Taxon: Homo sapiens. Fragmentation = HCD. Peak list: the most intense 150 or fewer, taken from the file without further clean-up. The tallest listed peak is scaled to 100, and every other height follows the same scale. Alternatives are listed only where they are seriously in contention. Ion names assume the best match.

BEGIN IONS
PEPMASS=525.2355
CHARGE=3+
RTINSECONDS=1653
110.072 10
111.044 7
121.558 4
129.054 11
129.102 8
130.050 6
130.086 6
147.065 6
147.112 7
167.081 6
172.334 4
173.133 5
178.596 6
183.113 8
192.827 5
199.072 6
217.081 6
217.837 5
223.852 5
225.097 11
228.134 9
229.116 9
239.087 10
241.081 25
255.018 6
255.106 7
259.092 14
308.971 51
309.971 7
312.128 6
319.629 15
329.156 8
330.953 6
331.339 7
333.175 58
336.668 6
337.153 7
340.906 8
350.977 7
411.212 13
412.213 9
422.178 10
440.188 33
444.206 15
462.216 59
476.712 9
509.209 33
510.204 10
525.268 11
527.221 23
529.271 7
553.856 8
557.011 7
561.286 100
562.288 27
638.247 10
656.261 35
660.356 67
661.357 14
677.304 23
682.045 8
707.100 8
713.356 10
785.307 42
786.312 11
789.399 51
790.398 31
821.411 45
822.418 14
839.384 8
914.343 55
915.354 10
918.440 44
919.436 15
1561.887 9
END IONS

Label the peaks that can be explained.
147.112 (y1 +K), 333.175 (y3 +GE), 462.216 (y4 +E), 561.286 (y5 +V), 660.356 (y6 +V), 789.399 (y7 +E), 918.440 (y8 +E), 225.097 (b2 +HS), 312.128 (b3 +S), 440.188 (b4 +Q), 527.221 (b5 +S), 656.261 (b6 +E), 785.307 (b7 +E), 914.343 (b8 +E), 129.102 (y1-H2O), 130.086 (y1-NH3), 444.206 (y4-H2O), 422.178 (b4-H2O), 509.209 (b5-H2O), 255.106 (b5-H2O²⁺), 638.247 (b6-H2O), 319.629 (b6-H2O²⁺), 199.072 (internal-SE-H2O), 217.081 (internal-SE), 229.116 (internal-EV), 241.081 (internal-EE-H2O), 259.092 (internal-EE), 110.072 (imm(H)), 562.288 (y5 isotope), 661.357 (y6 isotope), 786.312 (b7 isotope), 790.398 (y7 isotope), 919.436 (y8 isotope)

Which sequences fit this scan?
HSSQSEEEVVEGEK, probability 0.99

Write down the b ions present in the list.
b2, b3, b4, b5, b6, b7 and b8.

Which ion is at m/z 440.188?
m/z 440.188 = b4; the first 4 residues (HSSQ), charge 1+.

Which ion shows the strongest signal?
The peak at m/z 561.286 comes from y5, that is, the last 5 residues (VEGEK), charge 1+.